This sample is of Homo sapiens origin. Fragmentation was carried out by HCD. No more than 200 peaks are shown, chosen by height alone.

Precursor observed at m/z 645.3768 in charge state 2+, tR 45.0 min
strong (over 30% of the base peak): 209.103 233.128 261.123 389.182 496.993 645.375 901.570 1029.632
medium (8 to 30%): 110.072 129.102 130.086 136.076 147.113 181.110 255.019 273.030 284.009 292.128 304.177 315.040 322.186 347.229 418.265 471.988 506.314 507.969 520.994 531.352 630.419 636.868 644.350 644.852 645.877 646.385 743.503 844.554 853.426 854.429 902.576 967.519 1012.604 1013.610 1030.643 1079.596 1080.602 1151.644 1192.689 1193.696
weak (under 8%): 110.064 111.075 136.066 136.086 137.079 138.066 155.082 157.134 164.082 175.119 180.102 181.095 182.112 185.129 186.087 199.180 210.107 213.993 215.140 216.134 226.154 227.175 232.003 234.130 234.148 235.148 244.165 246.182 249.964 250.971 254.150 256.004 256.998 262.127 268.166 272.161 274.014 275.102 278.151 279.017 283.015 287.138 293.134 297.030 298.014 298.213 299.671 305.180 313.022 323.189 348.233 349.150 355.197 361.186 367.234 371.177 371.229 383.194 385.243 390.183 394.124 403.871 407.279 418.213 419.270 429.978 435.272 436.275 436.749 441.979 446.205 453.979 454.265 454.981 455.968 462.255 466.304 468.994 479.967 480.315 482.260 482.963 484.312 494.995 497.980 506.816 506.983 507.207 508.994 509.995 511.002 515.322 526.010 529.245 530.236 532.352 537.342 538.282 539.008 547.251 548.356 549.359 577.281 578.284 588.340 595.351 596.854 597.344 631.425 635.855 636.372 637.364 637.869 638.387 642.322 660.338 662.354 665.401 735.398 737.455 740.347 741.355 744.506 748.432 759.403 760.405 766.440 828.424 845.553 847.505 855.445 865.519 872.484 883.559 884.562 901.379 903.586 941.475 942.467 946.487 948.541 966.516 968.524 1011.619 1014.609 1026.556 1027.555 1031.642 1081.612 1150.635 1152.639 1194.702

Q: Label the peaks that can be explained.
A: 129.102 (y1-H2O+), 130.086 (y1-NH3+), 136.076 (immonium Y), 137.079 (immonium Y isotope), 147.113 (y1+), 157.134 (int LA-CO), 185.129 (int LA), 186.087 (int QG), 215.140 (int TI), 233.128 (a2+), 234.130 (a2+ isotope), 246.182 (y2+), 254.150 (int GTI-H2O), 261.123 (b2+), 262.127 (b2+ isotope), 272.161 (int GTI), 292.128 (int YQ), 293.134 (int YQ isotope), 347.229 (y3+), 348.233 (y3+ isotope), 349.150 (int YQG), 361.186 (a3+), 371.177 (b3-H2O+), 371.229 (int GTIV), 385.243 (int VLAT), 389.182 (b3+), 390.183 (b3+ isotope), 418.265 (y4+), 419.270 (y4+ isotope), 446.205 (b4+), 506.314 (y10-H2O++), 506.816 (y10-H2O++ isotope), 515.322 (y10++), 529.245 (b5-H2O+), 531.352 (y5+), 532.352 (y5+ isotope), 547.251 (b5+), 588.340 (y11-NH3++), 596.854 (y11++), 630.419 (y6+), 631.425 (y6+ isotope), 636.372 (p-H2O++), 636.868 (p-NH3++), 637.364 (p-NH3++ isotope), 637.869 (p-NH3++ 2nd isotope), 642.322 (b6-H2O+), 645.375 (p++), 645.877 (p++ isotope), 646.385 (p++ 2nd isotope), 660.338 (b6+), 743.503 (y7+), 744.506 (y7+ isotope), 759.403 (b7+), 760.405 (b7+ isotope), 844.554 (y8+), 845.553 (y8+ isotope), 872.484 (b8+), 883.559 (y9-H2O+), 884.562 (y9-H2O+ isotope), 901.570 (y9+), 902.576 (y9+ isotope), 903.586 (y9+ 2nd isotope), 1011.619 (y10-H2O+), 1012.604 (y10-NH3+), 1013.610 (y10-NH3+ isotope), 1014.609 (y10-NH3+ 2nd isotope), 1026.556 (b10-H2O+), 1027.555 (b10-H2O+ isotope), 1029.632 (y10+), 1030.643 (y10+ isotope), 1031.642 (y10+ 2nd isotope), 1192.689 (y11+), 1193.696 (y11+ isotope), 1194.702 (y11+ 2nd isotope)

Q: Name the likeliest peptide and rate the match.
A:
1. PYQGTIVLATVK, probability 99%

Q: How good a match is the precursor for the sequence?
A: The calculated m/z is 645.3768, so the error is 0.0 ppm.